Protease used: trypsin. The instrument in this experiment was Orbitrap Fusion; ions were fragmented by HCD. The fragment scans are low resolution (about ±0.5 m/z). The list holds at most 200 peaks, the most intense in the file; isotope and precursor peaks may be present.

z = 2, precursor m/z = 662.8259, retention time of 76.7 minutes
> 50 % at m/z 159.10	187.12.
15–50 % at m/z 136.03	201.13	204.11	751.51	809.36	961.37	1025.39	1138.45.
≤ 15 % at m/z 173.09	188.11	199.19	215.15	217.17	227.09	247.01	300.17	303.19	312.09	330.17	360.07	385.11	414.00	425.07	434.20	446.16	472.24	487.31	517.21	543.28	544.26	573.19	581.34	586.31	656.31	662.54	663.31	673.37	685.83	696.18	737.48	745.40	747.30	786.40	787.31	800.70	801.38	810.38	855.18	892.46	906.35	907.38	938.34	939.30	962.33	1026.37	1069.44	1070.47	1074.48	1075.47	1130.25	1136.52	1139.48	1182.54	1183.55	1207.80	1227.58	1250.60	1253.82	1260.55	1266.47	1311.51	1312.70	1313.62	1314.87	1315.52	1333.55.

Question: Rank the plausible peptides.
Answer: SVLSELDM[Oxidation]MVGK
Probability: 95%

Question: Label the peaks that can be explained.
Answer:
m/z 159.10: a2
m/z 187.12: b2
m/z 204.11: y2
m/z 300.17: b3
m/z 303.19: y3
m/z 434.20: y4
m/z 581.34: y5
m/z 696.18: y6
m/z 809.36: y7
m/z 810.38: y7 iso1
m/z 938.34: y8
m/z 939.30: y8 iso1
m/z 1025.39: y9
m/z 1026.37: y9 iso1
m/z 1138.45: y10
m/z 1139.48: y10 iso1

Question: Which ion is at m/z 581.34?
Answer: m/z 581.34 is assigned as y5, that is, the last 5 residues (MMVGK), charge 1+.